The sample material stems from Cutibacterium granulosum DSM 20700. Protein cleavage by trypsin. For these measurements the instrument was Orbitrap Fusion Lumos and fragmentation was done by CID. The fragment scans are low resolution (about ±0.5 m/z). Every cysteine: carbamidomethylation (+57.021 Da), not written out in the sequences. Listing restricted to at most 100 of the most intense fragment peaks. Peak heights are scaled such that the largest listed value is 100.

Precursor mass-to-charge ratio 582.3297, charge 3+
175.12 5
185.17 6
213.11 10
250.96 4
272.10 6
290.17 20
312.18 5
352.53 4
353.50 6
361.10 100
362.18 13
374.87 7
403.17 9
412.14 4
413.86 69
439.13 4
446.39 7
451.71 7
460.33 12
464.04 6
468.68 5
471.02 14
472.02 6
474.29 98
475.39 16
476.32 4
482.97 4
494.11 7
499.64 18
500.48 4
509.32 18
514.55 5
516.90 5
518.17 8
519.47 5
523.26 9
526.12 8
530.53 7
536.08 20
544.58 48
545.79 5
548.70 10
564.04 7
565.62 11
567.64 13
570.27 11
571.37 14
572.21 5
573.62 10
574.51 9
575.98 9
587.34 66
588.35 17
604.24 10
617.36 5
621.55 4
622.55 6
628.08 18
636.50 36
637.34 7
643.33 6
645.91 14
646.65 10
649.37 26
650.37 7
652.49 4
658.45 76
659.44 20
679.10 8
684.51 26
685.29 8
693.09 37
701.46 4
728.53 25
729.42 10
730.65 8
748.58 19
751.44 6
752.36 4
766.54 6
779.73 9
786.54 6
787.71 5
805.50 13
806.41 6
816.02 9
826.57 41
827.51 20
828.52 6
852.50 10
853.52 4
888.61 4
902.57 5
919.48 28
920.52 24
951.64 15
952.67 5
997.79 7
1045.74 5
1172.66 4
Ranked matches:
- IHGEVIVGNPAALLADR (99%)
Elemental formula: C77H129N23O23
Theoretical neutral mass: 1743.9632 Da
Precursor neutral mass: 1743.967 Da
Order not shown by the fragments: I1-I6, V7-G8
Peak assignments: {"175.12": "y1+", "272.10": "y2-H2O+", "290.17": "y2+", "361.10": "y3+", "362.18": "y3+ 13C", "403.17": "b8++", "413.86": "y8++", "460.33": "b9++", "471.02": "y9++", "474.29": "y4+", "475.39": "y4+ 13C", "544.58": "b11++", "548.70": "y11++", "587.34": "y5+", "588.35": "y5+ 13C", "636.50": "b13++", "645.91": "y13-H2O++", "649.37": "b6+", "650.37": "b6+ 13C", "658.45": "y6+", "659.44": "y6+ 13C", "693.09": "b14++", "728.53": "b15++", "729.42": "y7+", "805.50": "b8+", "806.41": "b8+ 13C", "826.57": "y8+", "827.51": "y8+ 13C", "919.48": "b9+"}